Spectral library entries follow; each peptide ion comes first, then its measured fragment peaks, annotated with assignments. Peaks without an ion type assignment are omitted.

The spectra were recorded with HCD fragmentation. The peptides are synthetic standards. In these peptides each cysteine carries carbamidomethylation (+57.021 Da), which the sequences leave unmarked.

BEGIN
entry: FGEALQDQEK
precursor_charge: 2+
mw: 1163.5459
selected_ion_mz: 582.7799
mz	rel. int. (%)	assignment
102.055	3.6	imm. E
120.081	82.4	imm. F
129.103	3.1	y_1-18
130.086	3.0	y_1-17
147.113	10.8	y_1
177.102	16.2	a_2
187.071	10.1	internal GE
201.087	11.3	internal EA
205.097	66.5	b_2
258.109	20.2	internal QE
258.144	3.3	y_2-18
276.157	8.5	y_2
306.145	9.6	a_3
313.187	2.7	internal ALQ
324.154	2.4	y_5(2+)
334.140	55.0	b_3
371.192	5.2	internal GEAL
377.181	4.7	a_4
380.694	4.7	y_6(2+)
386.205	4.0	y_3-18
387.189	4.8	y_3-17
404.214	11.1	y_3
405.176	41.0	b_4
416.214	2.7	y_7(2+)
471.731	3.6	y_8-18(2+)
480.737	8.0	y_8(2+)
490.266	17.0	a_5
500.246	6.8	b_5-18
509.248	6.9	y_9(2+)
518.261	14.9	b_5
519.241	46.8	y_4
573.775	21.8	precursor-18(2+)
629.291	9.5	b_6-17
630.275	19.2	y_5-17
646.319	6.9	b_6
647.299	87.2	y_5
760.383	90.2	y_6
831.420	100.0	y_7
889.398	2.0	b_8
942.451	4.8	y_8-18
943.441	2.4	y_8-17
960.463	35.0	y_8
999.465	4.0	y_9-18
1017.485	68.5	y_9
END
Est. probability: 0.99

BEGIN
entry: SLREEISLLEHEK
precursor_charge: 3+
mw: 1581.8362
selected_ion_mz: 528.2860
mz	rel. int. (%)	assignment
110.070	4.1	imm. H
129.101	4.3	y_1-18
147.113	8.8	y_1
173.129	15.1	a_2
199.180	11.7	internal LL-28
201.123	16.4	b_2
215.138	3.9	internal EI-28
227.175	7.3	internal LL
243.133	4.9	internal EI
258.143	4.6	y_2-18
267.108	4.0	internal EH
276.157	7.8	y_2
308.158	11.8	b_5(2+)
328.173	21.0	y_5(2+)
364.701	6.8	b_6(2+)
384.716	22.6	y_6(2+)
399.212	12.7	b_7-18(2+)
408.216	24.3	b_7(2+)
413.214	19.9	y_3
428.232	36.9	y_7(2+)
455.752	7.6	b_8-18(2+)
464.756	9.3	b_8(2+)
484.773	7.2	y_8(2+)
509.239	5.0	internal LEHE
522.283	29.5	precursor-18(3+)
524.247	11.5	y_4-18
542.257	56.3	y_4
615.309	74.8	b_5
654.349	10.1	b_11(2+)
655.340	100.0	y_5
691.865	6.6	y_11(2+)
700.397	3.8	a_6
718.872	12.8	b_12(2+)
728.392	46.9	b_6
768.425	38.0	y_6
797.414	33.4	b_7-18
815.425	58.3	b_7
837.445	5.4	y_7-18
855.456	55.0	y_7
928.510	37.2	b_8
1170.639	4.1	b_10
END
Est. probability: 0.99

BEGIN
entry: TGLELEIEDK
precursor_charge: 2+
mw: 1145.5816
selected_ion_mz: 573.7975
mz	rel. int. (%)	assignment
102.055	30.0	imm. E
129.102	66.8	y_1-18
130.086	29.7	y_1-17
131.081	34.0	a_2
147.113	68.7	y_1
159.076	86.8	b_2
254.150	32.1	b_3-18
262.139	86.6	y_2
272.162	43.5	b_3
354.166	45.1	internal ELE-18
356.217	16.8	internal LEL
372.177	32.5	internal ELE
373.168	65.7	y_3-18
391.183	67.8	y_3
485.258	27.4	internal LELE
504.266	67.7	y_4
615.303	35.5	y_5-18
633.311	43.4	y_5
746.391	96.0	y_6
857.430	48.1	y_7-18
875.437	100.0	y_7
988.514	24.0	y_8
1045.540	22.0	y_9
END
Est. probability: 0.99

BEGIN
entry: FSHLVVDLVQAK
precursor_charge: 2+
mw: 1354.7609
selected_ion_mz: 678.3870
mz	rel. int. (%)	assignment
110.071	76.6	imm. H
120.081	14.8	imm. F
129.102	24.5	y_1-18
130.086	14.2	y_1-17
147.113	24.0	y_1
200.103	7.1	internal QA
200.139	8.2	y_2-18
201.123	39.0	y_2-17
207.112	6.1	a_2
213.159	11.7	internal LV
218.150	35.5	y_2
223.155	33.1	internal HL-28
225.098	26.1	internal SH
228.134	11.9	internal VQ
229.118	23.2	internal DL
251.150	37.8	internal HL
314.170	21.9	internal VVD
328.193	49.9	y_6-18(2+)
329.181	44.5	y_3-17
338.182	19.4	internal SHL
341.218	6.3	internal LVQ
346.208	37.4	y_3
350.218	9.2	internal HLV
354.156	58.8	b_3-18
372.166	100.0	b_3
427.255	41.8	internal LVVD
437.248	8.0	internal SHLV
445.276	23.5	y_4
456.245	5.9	internal DLVQ
457.255	19.8	a_4
485.250	41.4	b_4
556.323	8.1	a_5
558.361	20.5	y_5
561.338	10.4	y_10(2+)
584.319	26.1	b_5
673.388	16.1	y_6
683.387	10.5	b_6
772.455	25.9	y_7
798.415	24.7	b_7
871.524	40.1	y_8
911.498	22.4	b_8
984.608	23.0	y_9
1010.569	6.3	b_9
END
Est. probability: 0.99